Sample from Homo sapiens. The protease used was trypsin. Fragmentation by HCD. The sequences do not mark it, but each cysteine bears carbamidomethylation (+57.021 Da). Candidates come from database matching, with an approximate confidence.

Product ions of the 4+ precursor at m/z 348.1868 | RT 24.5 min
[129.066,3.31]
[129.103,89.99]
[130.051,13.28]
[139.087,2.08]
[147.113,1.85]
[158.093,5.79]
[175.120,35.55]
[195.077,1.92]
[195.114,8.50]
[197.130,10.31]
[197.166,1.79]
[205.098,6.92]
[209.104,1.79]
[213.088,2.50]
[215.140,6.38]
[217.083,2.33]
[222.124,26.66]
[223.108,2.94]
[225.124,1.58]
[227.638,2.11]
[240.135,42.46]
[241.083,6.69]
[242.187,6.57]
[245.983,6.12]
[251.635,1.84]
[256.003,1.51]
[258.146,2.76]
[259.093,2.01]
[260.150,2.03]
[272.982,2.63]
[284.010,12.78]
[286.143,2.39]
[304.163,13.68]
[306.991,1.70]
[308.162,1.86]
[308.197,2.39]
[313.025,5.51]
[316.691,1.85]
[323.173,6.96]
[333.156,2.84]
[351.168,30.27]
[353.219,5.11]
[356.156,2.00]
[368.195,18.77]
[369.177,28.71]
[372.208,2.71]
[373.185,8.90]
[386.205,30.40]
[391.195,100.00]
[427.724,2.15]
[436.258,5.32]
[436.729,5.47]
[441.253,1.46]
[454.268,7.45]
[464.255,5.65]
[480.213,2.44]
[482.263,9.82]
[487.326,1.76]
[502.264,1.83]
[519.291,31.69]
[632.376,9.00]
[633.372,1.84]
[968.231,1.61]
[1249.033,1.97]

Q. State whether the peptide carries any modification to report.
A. No, there is none to report.

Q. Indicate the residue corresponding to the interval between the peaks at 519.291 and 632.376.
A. A gap of 113.085 fits leucine or isoleucine (L/I), residue mass 113.084.

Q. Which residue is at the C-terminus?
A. Arginine [R].

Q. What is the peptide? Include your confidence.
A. EKEIEELKSER (firm, 99%)

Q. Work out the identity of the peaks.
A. 175.120 y1 | 304.163 y2 | 391.195 y3 | 519.291 y4 | 260.150 y4 2+ | 632.376 y5 | 316.691 y5 2+ | 258.146 b2 | 158.093 y1-NH3 | 373.185 y3-H2O | 502.264 y4-NH3 | 251.635 y4-NH3 2+ | 372.208 y6-H2O 2+ | 436.729 y7-H2O 2+ | 240.135 b2-H2O | 369.177 b3-H2O | 482.263 b4-H2O | 217.083 internal SE | 241.083 internal EE-H2O | 242.187 internal LK | 259.093 internal EE

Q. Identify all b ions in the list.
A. b2.

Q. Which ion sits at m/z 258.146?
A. It is b2 at m/z 258.146: the first 2 residues (EK), charge 1+.

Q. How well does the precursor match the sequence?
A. The mass error is +2.4 ppm, as the calculated m/z is 348.1860.